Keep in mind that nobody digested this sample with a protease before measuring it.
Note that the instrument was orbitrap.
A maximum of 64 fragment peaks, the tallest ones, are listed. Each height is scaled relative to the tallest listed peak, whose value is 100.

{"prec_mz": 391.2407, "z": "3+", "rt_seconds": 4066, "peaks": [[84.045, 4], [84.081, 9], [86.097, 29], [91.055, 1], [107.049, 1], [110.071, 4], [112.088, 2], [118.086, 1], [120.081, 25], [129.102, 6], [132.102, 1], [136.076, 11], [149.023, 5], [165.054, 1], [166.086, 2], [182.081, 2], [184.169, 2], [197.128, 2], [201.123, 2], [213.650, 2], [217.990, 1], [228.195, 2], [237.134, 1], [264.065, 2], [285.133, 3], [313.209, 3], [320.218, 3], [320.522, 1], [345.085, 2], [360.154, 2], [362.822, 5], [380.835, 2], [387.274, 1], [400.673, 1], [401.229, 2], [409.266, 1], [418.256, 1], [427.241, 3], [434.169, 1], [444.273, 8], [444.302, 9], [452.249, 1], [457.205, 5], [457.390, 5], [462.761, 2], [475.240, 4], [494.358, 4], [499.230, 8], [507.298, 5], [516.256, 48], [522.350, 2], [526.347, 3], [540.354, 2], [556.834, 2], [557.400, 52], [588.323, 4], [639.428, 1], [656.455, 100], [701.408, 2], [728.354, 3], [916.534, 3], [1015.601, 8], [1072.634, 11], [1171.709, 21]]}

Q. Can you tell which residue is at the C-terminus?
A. Valine (V)

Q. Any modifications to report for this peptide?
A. No, nothing to report.

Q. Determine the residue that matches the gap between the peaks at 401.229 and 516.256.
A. Gap of 115.027 observed, consistent with residue mass 115.027 for aspartate (D).

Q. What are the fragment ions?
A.
| m/z | ion |
|---|---|
| 656.455 | y5 |
| 516.256 | b4 |
| 86.097 | immonium L/I |
| 120.081 | immonium F |
| 1171.709 | p |
| 499.230 | b4-NH3 |
| 1015.601 | y8 |
| 313.209 | int. RR |
| 320.218 | y5-NH3++ |
| 526.347 | y4-NH3 |
| 401.229 | b3 |
| 462.761 | b7-NH3++ |
| 360.154 | int. PFD |
| 112.088 | immonium R-NH3 |
| 387.274 | y3 |
| 118.086 | y1 |
| 237.134 | b2-NH3 |
| 639.428 | y5-NH3 |

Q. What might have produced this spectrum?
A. RPFDLRRIV
Reliability: 0.99

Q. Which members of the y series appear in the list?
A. y1, y3, y5 and y8.

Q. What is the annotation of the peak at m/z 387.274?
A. The identity of the m/z 387.274 peak is y3: the last 3 residues (RIV), charge 1+.

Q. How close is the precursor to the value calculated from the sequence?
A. Compared with the calculated m/z (391.2401), the error amounts to +1.5 ppm.

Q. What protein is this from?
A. Transmembrane protein 131 (TMEM131, Q92545), residues 1167 to 1175.